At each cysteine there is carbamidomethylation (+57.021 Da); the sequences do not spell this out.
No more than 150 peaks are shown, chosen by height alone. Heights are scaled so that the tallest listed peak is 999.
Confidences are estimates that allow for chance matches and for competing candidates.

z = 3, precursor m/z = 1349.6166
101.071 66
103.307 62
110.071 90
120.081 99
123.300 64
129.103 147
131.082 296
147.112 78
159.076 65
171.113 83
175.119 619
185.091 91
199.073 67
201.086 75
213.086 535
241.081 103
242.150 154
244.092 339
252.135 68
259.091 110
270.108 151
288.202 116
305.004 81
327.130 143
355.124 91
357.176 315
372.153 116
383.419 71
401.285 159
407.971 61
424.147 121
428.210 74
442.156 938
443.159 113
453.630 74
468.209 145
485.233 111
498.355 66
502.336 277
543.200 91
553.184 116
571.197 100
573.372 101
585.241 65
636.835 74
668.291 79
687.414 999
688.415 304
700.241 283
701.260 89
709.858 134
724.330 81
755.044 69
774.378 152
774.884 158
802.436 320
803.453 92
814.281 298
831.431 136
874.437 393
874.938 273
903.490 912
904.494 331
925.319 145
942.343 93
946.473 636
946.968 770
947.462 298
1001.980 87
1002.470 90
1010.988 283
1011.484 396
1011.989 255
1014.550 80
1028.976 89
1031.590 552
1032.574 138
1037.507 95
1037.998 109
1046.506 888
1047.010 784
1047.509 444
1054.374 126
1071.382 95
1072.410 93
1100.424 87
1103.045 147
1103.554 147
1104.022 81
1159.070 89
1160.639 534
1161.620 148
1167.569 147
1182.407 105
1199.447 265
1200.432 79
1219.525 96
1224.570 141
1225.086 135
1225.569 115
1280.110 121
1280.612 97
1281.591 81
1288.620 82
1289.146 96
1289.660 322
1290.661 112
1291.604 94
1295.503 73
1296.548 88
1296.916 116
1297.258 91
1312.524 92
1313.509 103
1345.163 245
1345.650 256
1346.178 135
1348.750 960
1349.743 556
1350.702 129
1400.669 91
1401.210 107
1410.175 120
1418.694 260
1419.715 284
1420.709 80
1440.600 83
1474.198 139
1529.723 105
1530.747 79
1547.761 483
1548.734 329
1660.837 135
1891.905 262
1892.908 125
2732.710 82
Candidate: SAPDGGDEENQEQLQDQIAEGSSIEEEEKTDNATLLR isolated at M+1
Confidence in the match: 85%
Modifications: none | Formula: C163H261N47O73 | Calculated monoisotopic mass: 4044.8156 Da | Intensity explained: 67% | Bond coverage: 24 of 36 | Protein's organism: Homo sapiens | Stretches of unproven order: S1-A2, P3-Q11, E12-Q13, D16-Q17, G21-S22
Interpreted peaks:
mz,ion
101.07,immonium Q
131.08,a2
159.08,b2
175.12,y1
185.09,PD-CO internal
201.09,AE internal
213.09,PD internal
241.08,EE-H2O internal
242.15,QL internal
244.09,EN internal
259.09,EE internal
270.11,PDG internal
288.20,y2
327.13,PDGG internal
357.18,LQD internal
372.15,ENQ internal
401.29,y3
428.21,DQIA internal
442.16,PDGGD internal
443.16,PDGGD internal 13C
485.23,QLQD internal
502.34,y4
571.20,PDGGDE internal
573.37,y5
636.84,y11-NH3++
687.41,y6
688.42,y6 13C
709.86,y12++
774.38,y13++
774.88,y13++ 13C
802.44,y7
874.44,y15++
874.94,y15++ 13C
903.49,y8
904.49,y8 13C
946.47,y17++
946.97,y17++ 13C
947.46,y17++ 13C2
1001.98,y18-H2O++
1010.99,y18++
1011.48,y18++ 13C
1011.99,y18++ 13C2
1014.55,y9-NH3
1031.59,y9
1037.51,y19-H2O++
1046.51,y19++
1047.01,y19++ 13C
1047.51,y19++ 13C2
1100.42,b11
1103.05,y20++
1103.55,y20++ 13C
1160.64,y10
1224.57,y22++
1280.11,y23-NH3++
1280.61,y23-NH3++ 13C
1288.62,y23++
1289.66,y11
1290.66,y11 13C
1345.16,y24++
1400.67,y25-NH3++
1418.69,y12
1529.72,y13-H2O
1530.75,y13-NH3
1547.76,y13
1660.84,y14
1891.91,y17
1892.91,y17 13C

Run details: The sample was prepared from Homo sapiens. The study tests whether extracting human tissue proteins with Triton X-100/TBS buffer, enriching low-abundance proteins with ProteoMiner and fractionating peptides helps find 'missing proteins' not yet confirmed by mass spectrometry. Bladder, colon, kidney and liver tissues were each analysed as many peptide fractions. Candidates were then checked by PRM. Experimental condition: material: kidney tissue; method: LC-MS/MS, Q Exactive HF. Digestion enzyme: trypsin. Fragmentation used: HCD.